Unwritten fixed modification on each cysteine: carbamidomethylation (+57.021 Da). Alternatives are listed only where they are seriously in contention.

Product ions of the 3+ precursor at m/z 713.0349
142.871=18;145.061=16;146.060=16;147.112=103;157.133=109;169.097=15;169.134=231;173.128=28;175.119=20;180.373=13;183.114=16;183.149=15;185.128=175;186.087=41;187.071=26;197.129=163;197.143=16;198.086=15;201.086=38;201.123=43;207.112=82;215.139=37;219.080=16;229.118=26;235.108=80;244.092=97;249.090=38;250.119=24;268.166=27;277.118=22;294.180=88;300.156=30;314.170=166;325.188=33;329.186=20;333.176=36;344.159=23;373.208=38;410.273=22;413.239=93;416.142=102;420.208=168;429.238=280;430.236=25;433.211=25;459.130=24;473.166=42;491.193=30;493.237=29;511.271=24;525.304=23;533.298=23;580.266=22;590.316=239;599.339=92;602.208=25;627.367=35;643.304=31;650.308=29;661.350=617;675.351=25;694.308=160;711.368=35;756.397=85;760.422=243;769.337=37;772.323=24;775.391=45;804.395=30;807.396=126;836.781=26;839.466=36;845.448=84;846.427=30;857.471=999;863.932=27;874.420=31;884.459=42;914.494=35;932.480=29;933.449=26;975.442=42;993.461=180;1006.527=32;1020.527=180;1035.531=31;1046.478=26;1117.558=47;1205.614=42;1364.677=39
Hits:
  LAEVLTM[Oxidation]ASGQYPVAGLSGEK, high, 99%
Formula: C93H153N23O32S | Backbone bonds with an ion: 15 of 20 | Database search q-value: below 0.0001 | Stretches of unproven order: L1-A2, L5-T6, M7-A8, G10-Q11, G19-E20
Peak identities:
| m/z | ion |
|---|---|
| 147.112 | y1 +K |
| 333.176 | y3 +GE |
| 420.208 | y4 +S |
| 533.298 | y5 +L |
| 590.316 | y6 +G |
| 661.350 | y7 +A |
| 760.422 | y8 +V |
| 857.471 | y9 +P |
| 429.238 | y9 2+ |
| 1020.527 | y10 +Y |
| 1205.614 | y12 +GQ |
| 185.128 | b2 +LA |
| 314.170 | b3 +E |
| 413.239 | b4 +V |
| 627.367 | b6 +LT |
| 845.448 | b8 +M[Oxidation]A |
| 932.480 | b9 +S |
| 1117.558 | b11 +GQ |
| 839.466 | y9-H2O |
| 756.397 | b7-H2O |
| 157.133 | a2 |
| 145.061 | int. SG |
| 169.134 | int. PV-CO |
| 173.128 | int. LS-CO |
| 183.114 | int. LS-H2O |
| 186.087 | int. GQ |
| 187.071 | int. GE |
| 197.129 | int. PV |
| 201.086 | int. AE |
| 201.123 | int. LS |
| 215.139 | int. LT |
| 219.080 | int. M[Oxidation]A |
| 229.118 | int. EV |
| 249.090 | int. TM[Oxidation] |
| 268.166 | int. PVA |
| 300.156 | int. AEV |
| 325.188 | int. PVAG |
| 344.159 | int. ASGQ |
| 433.211 | int. LTM[Oxidation]A |
| 525.304 | int. PVAGLS |

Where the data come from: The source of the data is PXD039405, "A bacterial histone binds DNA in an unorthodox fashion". Conditions of this sample: organism: Bdellovibrio bacteriovorus; material: cells; extract: whole cell extract; method: Q Exactive, HCD, 120 min gradient. The protease used was trypsin. Acquired with HCD fragmentation.